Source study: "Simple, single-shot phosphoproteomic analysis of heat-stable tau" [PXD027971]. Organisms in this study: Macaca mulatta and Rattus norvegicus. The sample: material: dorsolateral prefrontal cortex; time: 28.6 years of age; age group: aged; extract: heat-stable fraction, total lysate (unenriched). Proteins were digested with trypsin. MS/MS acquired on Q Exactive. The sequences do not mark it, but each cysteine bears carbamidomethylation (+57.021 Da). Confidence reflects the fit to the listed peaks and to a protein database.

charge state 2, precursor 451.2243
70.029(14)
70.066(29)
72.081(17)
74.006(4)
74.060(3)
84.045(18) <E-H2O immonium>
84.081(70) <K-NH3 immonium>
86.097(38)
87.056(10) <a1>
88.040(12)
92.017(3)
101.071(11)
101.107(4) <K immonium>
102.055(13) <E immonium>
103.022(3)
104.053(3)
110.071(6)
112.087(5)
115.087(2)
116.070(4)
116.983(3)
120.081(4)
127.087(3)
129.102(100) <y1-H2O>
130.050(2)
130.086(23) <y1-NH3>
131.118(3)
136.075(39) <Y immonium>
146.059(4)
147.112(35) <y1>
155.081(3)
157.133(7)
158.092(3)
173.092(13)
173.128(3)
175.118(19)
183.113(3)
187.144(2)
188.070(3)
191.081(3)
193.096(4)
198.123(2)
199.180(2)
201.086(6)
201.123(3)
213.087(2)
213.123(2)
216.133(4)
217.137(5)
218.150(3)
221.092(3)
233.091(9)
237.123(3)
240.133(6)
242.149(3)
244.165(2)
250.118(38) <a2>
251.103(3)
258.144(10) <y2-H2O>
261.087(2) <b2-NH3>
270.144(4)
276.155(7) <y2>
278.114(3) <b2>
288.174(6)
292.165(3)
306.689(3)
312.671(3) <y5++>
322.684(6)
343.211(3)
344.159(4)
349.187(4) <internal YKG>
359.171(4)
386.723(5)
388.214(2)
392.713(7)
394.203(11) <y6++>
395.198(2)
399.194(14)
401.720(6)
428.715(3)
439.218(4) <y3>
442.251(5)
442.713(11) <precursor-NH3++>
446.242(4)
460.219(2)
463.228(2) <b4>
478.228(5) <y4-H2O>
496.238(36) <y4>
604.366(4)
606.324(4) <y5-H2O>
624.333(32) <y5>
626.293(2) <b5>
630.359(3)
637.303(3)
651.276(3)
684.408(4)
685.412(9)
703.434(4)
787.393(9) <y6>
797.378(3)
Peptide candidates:
* NYKGYEK 99%
PTMs: none
Molecular formula: C41H60N10O13
Calculated monoisotopic mass: 900.4341 Da
Mass error: -0.1 ppm
Neutral mass: 900.434 Da